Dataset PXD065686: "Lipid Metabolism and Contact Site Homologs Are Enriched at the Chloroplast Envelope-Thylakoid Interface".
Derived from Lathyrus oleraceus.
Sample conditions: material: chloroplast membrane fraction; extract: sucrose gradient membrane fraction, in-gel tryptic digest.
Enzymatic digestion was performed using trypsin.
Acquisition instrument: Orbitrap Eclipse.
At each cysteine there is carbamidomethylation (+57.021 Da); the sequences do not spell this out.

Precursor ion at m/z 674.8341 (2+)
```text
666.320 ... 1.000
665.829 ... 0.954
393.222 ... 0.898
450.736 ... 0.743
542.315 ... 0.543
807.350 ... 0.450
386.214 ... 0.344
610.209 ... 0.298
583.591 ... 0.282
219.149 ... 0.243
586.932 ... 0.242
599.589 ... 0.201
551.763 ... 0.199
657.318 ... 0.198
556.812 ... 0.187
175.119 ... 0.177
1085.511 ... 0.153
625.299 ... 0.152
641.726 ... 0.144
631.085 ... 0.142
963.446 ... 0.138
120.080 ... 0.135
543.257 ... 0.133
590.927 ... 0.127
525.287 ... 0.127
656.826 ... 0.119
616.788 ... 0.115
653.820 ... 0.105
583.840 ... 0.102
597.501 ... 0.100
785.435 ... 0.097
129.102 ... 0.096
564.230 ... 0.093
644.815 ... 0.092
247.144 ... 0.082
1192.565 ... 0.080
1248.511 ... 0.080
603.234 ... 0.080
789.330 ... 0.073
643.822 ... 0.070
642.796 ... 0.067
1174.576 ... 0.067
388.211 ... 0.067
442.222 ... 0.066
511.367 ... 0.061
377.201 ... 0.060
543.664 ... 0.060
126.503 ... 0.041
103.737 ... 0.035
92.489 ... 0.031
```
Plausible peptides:
* VFSDDKDRPNR	0.99
PTMs: none
Chemical formula: C56H89N19O20
Calculated monoisotopic mass: 1347.6531 Da
Precursor error: +0.4 ppm
Intensity explained: 65%
Cleavages seen: 7 of 10
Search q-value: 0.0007
Protein match: DUF1995 domain-containing protein (KIW84_064050, A0A9D5A7L0)
Protein positions: 284-294
Annotated peaks: 666.320 [precursor-NH3^2]; 665.829 [precursor-H2O^2]; 393.222 [y6^2]; 450.736 [y7^2]; 542.315 [y4]; 807.350 [b7]; 386.214 [y3]; 219.149 [a2]; 551.763 [y9^2]; 175.119 [y1]; 625.299 [y10^2]; 963.446 [b8]; 120.080 [F immonium]; 525.287 [y4-NH3]; 616.788 [y10-NH3^2]; 785.435 [y6]; 564.230 [b5]; 247.144 [b2]; 442.222 [y7-NH3^2]